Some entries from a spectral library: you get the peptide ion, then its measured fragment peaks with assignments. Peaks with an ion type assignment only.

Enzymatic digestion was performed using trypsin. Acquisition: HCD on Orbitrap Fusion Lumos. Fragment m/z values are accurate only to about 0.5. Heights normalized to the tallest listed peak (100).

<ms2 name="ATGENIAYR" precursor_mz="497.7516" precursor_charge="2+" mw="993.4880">
<mass_to_charge>155.03 173.08 175.10 212.13 338.25 409.27 410.23 455.16 456.19 473.26 522.32 523.34 568.29 586.27 619.38 636.39 637.40 748.43 765.41 766.44 804.41 805.43 822.47 823.48 905.44 906.50 923.45 924.54</mass_to_charge>
<height>4 16 7 6 11 46 11 2 3 3 16 7 2 2 3 40 13 6 13 8 2 4 100 46 2 3 6 4</height>
<assignment>"b2-H2O" "b2" "y1" "b3-H2O" "y2" "y3" "y3 M+1" "b5-H2O" "b5-NH3" "b5" "y4" "y4 M+1" "b6-H2O" "b6" "y5-NH3" "y5" "y5 M+1" "y6-NH3" "y6" "y6 M+1" "y7-H2O" "y7-NH3" "y7" "y7 M+1" "y8-H2O" "y8-NH3" "y8" "y8 M+1"</assignment>
</ms2>
Chance of being right: 0.99

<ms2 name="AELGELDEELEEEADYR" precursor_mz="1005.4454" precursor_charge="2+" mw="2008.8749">
<mass_to_charge>173.08 175.11 201.06 314.22 338.24 371.19 372.17 453.24 472.35 482.23 500.27 501.25 524.27 525.26 568.35 585.35 613.35 653.31 654.27 764.42 782.39 783.37 839.55 857.42 893.44 911.42 912.44 986.48 1024.49 1025.49 1135.57 1136.63 1153.58 1154.51 1264.56 1282.58 1283.58 1379.57 1380.67 1381.58 1397.63 1398.61 1492.66 1493.55 1510.75 1511.72 1639.72 1640.78 1678.83 1696.78 1697.78 1809.86 1810.88</mass_to_charge>
<height>13 9 46 8 100 15 4 13 7 9 18 6 26 6 9 5 6 20 10 5 42 18 5 4 9 55 28 4 56 40 11 5 44 26 12 49 35 6 10 5 98 76 5 5 63 53 16 14 5 41 48 7 9</height>
<assignment>"a2" "y1" "b2" "b3" "y2" "b4" "b4 M+1" "y3" "a5" "b5-H2O" "b5" "b5 M+1" "y4" "y4 M+1" "y9-H2O 2+" "a6" "b6" "y5" "y5 M+1" "y6-H2O" "y6" "y6 M+1" "b8-H2O" "b8" "y7-H2O" "y7" "y7 M+1" "b9" "y8" "y8 M+1" "y9-H2O" "y9-H2O M+1" "y9" "y9 M+1" "y10-H2O" "y10" "y10 M+1" "y11-H2O" "y11-NH3" "y11-NH3 M+1" "y11" "y11 M+1" "y12-H2O" "y12-H2O M+1" "y12" "y12 M+1" "y13" "y13 M+1" "y14-H2O" "y14" "y14 M+1" "y15" "y15 M+1"</assignment>
</ms2>
Chance of being right: 0.99

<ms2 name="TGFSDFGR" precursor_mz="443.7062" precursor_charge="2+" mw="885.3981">
<mass_to_charge>158.15 159.05 175.13 232.11 306.05 362.24 364.84 375.15 379.22 380.23 434.72 494.27 495.25 563.33 581.34 582.30 711.33 728.38 729.37 785.43 786.37</mass_to_charge>
<height>2 16 5 4 3 5 7 3 50 6 5 26 8 2 100 25 2 43 20 46 22</height>
<assignment>"y1-NH3" "b2" "y1" "y2" "b3" "y3-NH3" "y6 2+" "b4-H2O" "y3" "y3 M+1" "precursor-H2O 2+" "y4" "y4 M+1" "y5-H2O" "y5" "y5 M+1" "y6-NH3" "y6" "y6 M+1" "y7" "y7 M+1"</assignment>
</ms2>
Chance of being right: 0.99

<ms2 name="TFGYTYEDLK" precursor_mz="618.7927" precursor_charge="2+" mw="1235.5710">
<mass_to_charge>221.16 249.13 260.25 288.22 306.18 375.25 441.28 451.24 469.27 487.31 504.37 667.36 768.42 769.32 931.49 932.42 970.51 988.50 989.55</mass_to_charge>
<height>100 16 9 5 12 14 7 8 18 20 10 16 23 6 15 6 5 77 36</height>
<assignment>"a2" "b2" "y2" "b3-H2O" "b3" "y3" "a4" "b4-H2O" "b4" "y4-NH3" "y4" "y5" "y6" "y6 M+1" "y7" "y7 M+1" "y8-H2O" "y8" "y8 M+1"</assignment>
</ms2>
Chance of being right: 0.99